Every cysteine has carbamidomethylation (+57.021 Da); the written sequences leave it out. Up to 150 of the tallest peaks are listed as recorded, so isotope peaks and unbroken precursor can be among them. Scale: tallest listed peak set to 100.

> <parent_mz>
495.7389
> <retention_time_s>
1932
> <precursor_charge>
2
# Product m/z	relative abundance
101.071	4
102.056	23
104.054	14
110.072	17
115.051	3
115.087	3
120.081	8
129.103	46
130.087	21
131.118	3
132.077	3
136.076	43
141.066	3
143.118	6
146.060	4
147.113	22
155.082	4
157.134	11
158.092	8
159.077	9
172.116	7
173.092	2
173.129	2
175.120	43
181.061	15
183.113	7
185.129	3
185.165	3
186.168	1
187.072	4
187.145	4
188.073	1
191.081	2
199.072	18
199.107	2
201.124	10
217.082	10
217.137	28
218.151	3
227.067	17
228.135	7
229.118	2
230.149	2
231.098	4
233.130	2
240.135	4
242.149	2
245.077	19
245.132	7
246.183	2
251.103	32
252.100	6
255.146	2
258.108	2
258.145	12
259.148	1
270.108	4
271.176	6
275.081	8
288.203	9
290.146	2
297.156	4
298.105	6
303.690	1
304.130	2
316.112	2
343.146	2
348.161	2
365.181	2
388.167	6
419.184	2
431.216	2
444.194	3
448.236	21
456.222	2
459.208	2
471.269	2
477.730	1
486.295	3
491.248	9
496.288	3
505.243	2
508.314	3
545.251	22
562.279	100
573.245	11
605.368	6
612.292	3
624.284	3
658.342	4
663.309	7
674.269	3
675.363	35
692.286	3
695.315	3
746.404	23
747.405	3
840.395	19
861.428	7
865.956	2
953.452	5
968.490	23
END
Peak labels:
175.120	y1+ +R
288.203	y2+ +I
448.236	y3+ +C
562.279	y4+ +N
675.363	y5+ +L
746.404	y6+ +A
861.428	y7+ +D
431.216	y7++
245.077	b2+ +ED
316.112	b3+ +A
158.092	y1-NH3+
271.176	y2-NH3+
545.251	y4-NH3+
658.342	y5-NH3+
227.067	b2-H2O+
298.105	b3-H2O+
102.056	a1+
217.082	a2+
388.167	int(LNC)
747.405	y6+ iso1
Proposed peptides:
1. EDALNCIR	99%
Molecular formula: C39H67N13O15S; Calculated mass: 989.4600 Da; Error: +3.2 ppm; Matched intensity: 39%

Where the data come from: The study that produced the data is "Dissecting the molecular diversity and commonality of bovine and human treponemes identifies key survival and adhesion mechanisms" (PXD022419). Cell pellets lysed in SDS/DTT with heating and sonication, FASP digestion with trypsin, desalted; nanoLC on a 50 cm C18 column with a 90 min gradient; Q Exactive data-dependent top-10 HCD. Sample conditions: material: cell pellet. Proteins were cut into peptides with trypsin. What were the spectra measured on? Q Exactive.